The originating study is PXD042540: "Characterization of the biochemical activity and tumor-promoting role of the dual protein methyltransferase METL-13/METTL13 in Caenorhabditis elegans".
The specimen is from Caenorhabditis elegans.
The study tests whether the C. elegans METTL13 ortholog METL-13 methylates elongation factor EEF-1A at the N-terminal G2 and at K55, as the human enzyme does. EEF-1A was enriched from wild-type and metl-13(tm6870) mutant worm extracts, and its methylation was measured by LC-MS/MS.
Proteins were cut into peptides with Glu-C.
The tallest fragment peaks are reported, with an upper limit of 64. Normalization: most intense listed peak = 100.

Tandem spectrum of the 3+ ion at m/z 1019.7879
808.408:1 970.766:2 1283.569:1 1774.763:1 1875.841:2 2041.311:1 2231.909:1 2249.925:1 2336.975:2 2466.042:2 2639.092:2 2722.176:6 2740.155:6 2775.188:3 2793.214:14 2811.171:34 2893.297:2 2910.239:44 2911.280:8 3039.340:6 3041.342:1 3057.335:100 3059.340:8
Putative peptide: IDANFFKFDGM(ox)DDELTDQMSKSSTAVE
Estimated probability: 90%
Molecular formula: C130H197N31O50S2
Intensity explained: 47%
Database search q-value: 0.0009
Taxon: Caenorhabditis elegans
Measured neutral mass: 3056.342 Da
Residues whose order the peaks leave open: I1-L15, D17-M19, K21-S23
Fragment annotation:
808.41,y8
1283.57,y12
1774.76,b15
1875.84,b16
2249.93,b19
2336.98,b20
2639.09,b23
2740.16,b24
2811.17,b25
2910.24,b26
2231.91,b19-H2O
2722.18,b24-H2O
2793.21,b25-H2O
2893.30,b26-NH3